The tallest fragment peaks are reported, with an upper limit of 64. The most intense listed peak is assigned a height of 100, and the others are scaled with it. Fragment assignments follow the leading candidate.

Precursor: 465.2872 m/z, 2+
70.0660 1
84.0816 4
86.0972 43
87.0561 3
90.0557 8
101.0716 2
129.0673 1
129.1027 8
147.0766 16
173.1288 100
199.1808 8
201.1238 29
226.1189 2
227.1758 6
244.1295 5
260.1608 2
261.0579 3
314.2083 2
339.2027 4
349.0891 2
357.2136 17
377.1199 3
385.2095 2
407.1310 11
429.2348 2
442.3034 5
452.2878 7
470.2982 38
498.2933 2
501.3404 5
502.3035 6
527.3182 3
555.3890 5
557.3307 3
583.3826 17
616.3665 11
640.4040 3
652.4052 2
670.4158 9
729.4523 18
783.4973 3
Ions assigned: 90.0557 is y1, 147.0766 is y2, 260.1608 is y3, 501.3404 is y5, 616.3665 is y6, 729.4523 is y7, 201.1238 is b2, 314.2083 is b3, 429.2348 is b4, 557.3307 is b5, 670.4158 is b6, 783.4973 is b7, 129.0673 is y2-H2O, 652.4052 is b6-H2O, 173.1288 is a2, 199.1808 is internal-LL-CO, 227.1758 is internal-LL, 244.1295 is internal-DK, 357.2136 is internal-LDK, 470.2982 is internal-LLDK, 84.0816 is K-NH3 immonium, 86.0972 is L/I immonium
Call: SLLDKIIGA (prob. 0.99)
Precursor mass error: +0.6 ppm
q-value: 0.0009
Protein's organism: Homo sapiens

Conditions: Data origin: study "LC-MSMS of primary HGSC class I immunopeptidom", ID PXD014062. The biological source of the sample is Homo sapiens. Sample details: material: ovarian tumor tissue; clinical group: high-grade serous ovarian carcinoma; extract: MHC class I immunoprecipitated peptides (W6/32). Data were acquired on peptides that had not been treated with a protease. Acquired on Q Exactive HF.